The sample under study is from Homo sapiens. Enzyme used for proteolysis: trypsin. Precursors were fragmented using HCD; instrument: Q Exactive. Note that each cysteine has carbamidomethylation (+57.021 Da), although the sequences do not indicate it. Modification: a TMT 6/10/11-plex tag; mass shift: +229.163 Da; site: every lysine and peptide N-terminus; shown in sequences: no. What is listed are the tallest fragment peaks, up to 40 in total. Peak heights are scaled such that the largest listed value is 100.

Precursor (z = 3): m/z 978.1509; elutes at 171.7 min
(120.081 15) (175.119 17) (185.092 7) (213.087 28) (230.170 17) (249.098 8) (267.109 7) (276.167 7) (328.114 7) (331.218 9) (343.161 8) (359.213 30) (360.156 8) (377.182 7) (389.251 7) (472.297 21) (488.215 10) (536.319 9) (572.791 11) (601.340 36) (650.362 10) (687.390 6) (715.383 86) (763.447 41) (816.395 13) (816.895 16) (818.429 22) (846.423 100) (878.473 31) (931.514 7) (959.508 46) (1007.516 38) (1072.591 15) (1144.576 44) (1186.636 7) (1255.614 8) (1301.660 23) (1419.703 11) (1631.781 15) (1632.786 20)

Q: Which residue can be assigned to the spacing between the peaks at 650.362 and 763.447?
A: The separation is 113.085, consistent with leucine or isoleucine (L/I) at residue mass 113.084.

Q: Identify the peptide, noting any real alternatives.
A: EIENMILNDPDFQHEDLNFLTR
Certainty: confident, 99%

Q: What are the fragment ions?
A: 120.081: immonium F; 175.119: y(1); 185.092: int. DP-CO; 213.087: int. DP; 230.170: intact tag; 249.098: int. HE-H2O; 267.109: int. HE; 276.167: y(2); 328.114: int. DPD; 331.218: a(1); 343.161: int. LND; 359.213: b(1); 360.156: int. PDF; 389.251: y(3); 472.297: b(2); 488.215: int. IENM; 536.319: y(4); 572.791: y(9)++; 601.340: b(3); 650.362: y(5); 687.390: a(4); 715.383: b(4); 763.447: y(6); 816.395: y(13)++; 816.895: y(13)++ isotope; 818.429: a(5); 846.423: b(5); 878.473: y(7); 931.514: a(6); 959.508: b(6); 1007.516: y(8); 1072.591: b(7); 1144.576: y(9); 1186.636: b(8); 1255.614: y(10)-NH3; 1301.660: b(9); 1419.703: y(11); 1631.781: y(13); 1632.786: y(13) isotope

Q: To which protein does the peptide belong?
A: Peroxisomal acyl-coenzyme A oxidase 1 (ACOX1, Q15067), residues 35 to 56.

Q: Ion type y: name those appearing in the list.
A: y1, y2, y3, y4, y5, y6, y7, y8, y9, y11 and y13.

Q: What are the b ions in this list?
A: b1, b2, b3, b4, b5, b6, b7, b8 and b9.